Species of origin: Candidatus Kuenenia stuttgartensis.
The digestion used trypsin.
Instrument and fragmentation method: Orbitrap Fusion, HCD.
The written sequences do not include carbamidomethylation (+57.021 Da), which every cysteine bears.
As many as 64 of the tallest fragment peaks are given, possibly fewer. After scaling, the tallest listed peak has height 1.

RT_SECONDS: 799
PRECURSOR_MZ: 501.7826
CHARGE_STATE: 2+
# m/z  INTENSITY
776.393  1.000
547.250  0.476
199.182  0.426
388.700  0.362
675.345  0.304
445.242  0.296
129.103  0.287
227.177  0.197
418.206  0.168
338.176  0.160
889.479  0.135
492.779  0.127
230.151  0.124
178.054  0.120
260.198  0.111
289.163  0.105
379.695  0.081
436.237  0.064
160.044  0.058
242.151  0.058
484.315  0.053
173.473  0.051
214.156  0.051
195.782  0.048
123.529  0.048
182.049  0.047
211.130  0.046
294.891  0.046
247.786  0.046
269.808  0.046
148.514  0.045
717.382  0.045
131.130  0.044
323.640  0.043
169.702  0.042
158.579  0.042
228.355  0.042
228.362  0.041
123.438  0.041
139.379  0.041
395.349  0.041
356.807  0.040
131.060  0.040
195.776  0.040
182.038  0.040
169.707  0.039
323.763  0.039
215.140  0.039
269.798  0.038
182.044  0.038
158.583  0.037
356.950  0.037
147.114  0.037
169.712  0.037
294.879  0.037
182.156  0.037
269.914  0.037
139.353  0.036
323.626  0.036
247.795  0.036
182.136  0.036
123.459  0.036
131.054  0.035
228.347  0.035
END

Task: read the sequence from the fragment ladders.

The uncharged mass of the precursor at m/z 501.7826 (2+) is 1001.551 Da.

y fragments, read from the C-terminus, starting with one water and one proton (19.018):
y ion 289.163: +270.145 = a gap consistent with N + R
y ion 418.206: +129.043 = E
y ion 547.250: +129.044 = E
y ion 675.345: +128.095 = K
y ion 776.393: +101.048 = T
y ion 889.479: +113.086 = L/I
Step from the final y ion to the whole peptide (MH+): 113.08 = L/I

Together the steps give LLTKEE{270.145}, with each open stretch written as its mass. Read L as L or I.

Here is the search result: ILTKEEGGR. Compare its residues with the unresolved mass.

- GGR: calculated 270.144, observed 270.145
Whole peptide: calculated 1001.551 Da, measured 1001.551.

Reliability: 0.99
Peak labels:
199.182,a2+
215.140,int LT
227.177,b2+
230.151,int TK
289.163,y3+
338.176,y6++
379.695,y7-H2O++
388.700,y7++
418.206,y4+
436.237,y8-H2O++
445.242,y8++
492.779,parent-H2O++
547.250,y5+
675.345,y6+
776.393,y7+
889.479,y8+